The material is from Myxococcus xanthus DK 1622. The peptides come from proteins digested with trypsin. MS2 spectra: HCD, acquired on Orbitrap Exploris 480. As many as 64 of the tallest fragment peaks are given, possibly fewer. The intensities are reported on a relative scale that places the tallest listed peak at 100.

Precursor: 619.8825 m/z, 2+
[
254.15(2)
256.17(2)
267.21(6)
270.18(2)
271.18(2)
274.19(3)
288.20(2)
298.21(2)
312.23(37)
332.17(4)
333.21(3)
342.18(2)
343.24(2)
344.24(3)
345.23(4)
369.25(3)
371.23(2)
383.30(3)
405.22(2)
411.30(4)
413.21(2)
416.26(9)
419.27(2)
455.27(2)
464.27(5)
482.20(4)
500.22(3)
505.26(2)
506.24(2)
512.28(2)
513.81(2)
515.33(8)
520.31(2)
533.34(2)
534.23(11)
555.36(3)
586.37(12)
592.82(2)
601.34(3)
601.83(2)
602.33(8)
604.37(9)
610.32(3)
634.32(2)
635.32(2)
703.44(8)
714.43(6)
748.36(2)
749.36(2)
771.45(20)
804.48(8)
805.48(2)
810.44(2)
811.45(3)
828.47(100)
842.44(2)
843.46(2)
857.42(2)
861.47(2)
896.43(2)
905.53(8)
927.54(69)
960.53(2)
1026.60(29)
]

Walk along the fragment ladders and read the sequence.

The precursor ion at m/z 619.8825 carries charge 2+, so its neutral mass is 1237.750 Da.

y ladder as read from the C-terminus, with water plus a proton (19.018) as the base:
y2 274.19: +255.17 = possibly R + V
y3 345.23: +71.04 = A
y4 416.26: +71.03 = A
y5 515.33: +99.07 = V
y6 586.37: +71.04 = A
y7 714.43: +128.06 = Q
y8 771.45: +57.02 = G
y9 828.47: +57.02 = G
y10 927.54: +99.07 = V
y11 1026.60: +99.06 = V
From: last y ion; to: whole peptide (MH+); difference: 212.16 = possibly L/I + V

Start at 1.007 (a proton) and follow the b series from the N-terminus:
b? 312.23: +311.22 = a gap of unknown composition
b? 411.30: +99.07 = V

Partial sequence: (212.16 Da)VVGGQAVAA(255.17 Da).

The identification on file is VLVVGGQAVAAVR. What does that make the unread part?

VL weighs 212.152, for the gap of 212.16.
VR weighs 255.170, for the gap of 255.17.
The whole peptide comes to 1237.751 Da, against 1237.750 measured.

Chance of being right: 0.99
Labelled peaks: 256.17 -> VVG internal; 274.19 -> y2; 312.23 -> b3; 342.18 -> VGGQ internal; 345.23 -> y3; 369.25 -> LVVG internal; 383.30 -> a4; 411.30 -> b4; 416.26 -> y4; 464.27 -> y10²⁺; 513.81 -> y11²⁺; 515.33 -> y5; 586.37 -> y6; 714.43 -> y7; 771.45 -> y8; 811.45 -> y9-NH3; 828.47 -> y9; 927.54 -> y10; 1026.60 -> y11